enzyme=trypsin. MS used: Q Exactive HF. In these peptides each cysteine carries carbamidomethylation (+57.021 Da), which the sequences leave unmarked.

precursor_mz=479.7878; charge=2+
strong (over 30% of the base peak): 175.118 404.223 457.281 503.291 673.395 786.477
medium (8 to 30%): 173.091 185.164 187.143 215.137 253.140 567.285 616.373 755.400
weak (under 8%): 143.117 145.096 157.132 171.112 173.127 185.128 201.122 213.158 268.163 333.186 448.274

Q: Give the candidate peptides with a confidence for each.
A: ATLGLVAASR
Reliability: almost certain

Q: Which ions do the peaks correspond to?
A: 143.12: internal LG-CO | 145.10: a2 | 171.11: internal LG | 173.09: b2 | 175.12: y1 | 185.16: internal LV-CO | 187.14: internal TL-CO | 213.16: internal LV | 215.14: internal TL | 268.16: b3-H2O | 333.19: y3 | 404.22: y4 | 503.29: y5 | 616.37: y6 | 673.40: y7 | 786.48: y8

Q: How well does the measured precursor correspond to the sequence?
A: The expected m/z is 479.7876, making the error +0.3 ppm.

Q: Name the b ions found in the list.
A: b2.

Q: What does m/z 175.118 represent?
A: m/z 175.118, ion y1, the last residue (R), charge 1+.

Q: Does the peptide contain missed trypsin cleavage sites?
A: None present.